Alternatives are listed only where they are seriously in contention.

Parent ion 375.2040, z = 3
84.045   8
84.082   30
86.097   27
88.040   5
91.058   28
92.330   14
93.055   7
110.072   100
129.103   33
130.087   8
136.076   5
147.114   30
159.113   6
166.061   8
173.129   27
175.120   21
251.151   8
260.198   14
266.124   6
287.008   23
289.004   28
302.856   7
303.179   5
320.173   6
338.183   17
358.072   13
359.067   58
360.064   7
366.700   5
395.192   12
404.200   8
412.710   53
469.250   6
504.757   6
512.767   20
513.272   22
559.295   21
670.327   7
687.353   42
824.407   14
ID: VSLHQQQQR (confidence 0.99)
Modifications: none | Error: +0.7 ppm | Observed mass: 1122.590 Da | Order taken from the database: none
Peak labels:
84.045: imm(Q-NH3)
86.097: imm(L/I)
110.072: imm(H)
159.113: a2
175.120: y1
251.151: internal LH
266.124: internal HQ
303.179: y2
338.183: b6-H2O^2
404.200: y6-NH3^2
412.710: y6^2
469.250: y7^2
512.767: y8^2
513.272: y8^2 iso1
559.295: y4
670.327: y5-NH3
687.353: y5
824.407: y6

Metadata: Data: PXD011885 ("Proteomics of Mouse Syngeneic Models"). Taxon: Mus musculus. Experimental condition: strain: RENCA; tumor type: renal cancer; extract: membrane-enriched fraction. Proteins were subjected to digestion with trypsin. Fragmentation by HCD; spectra measured on Q Exactive.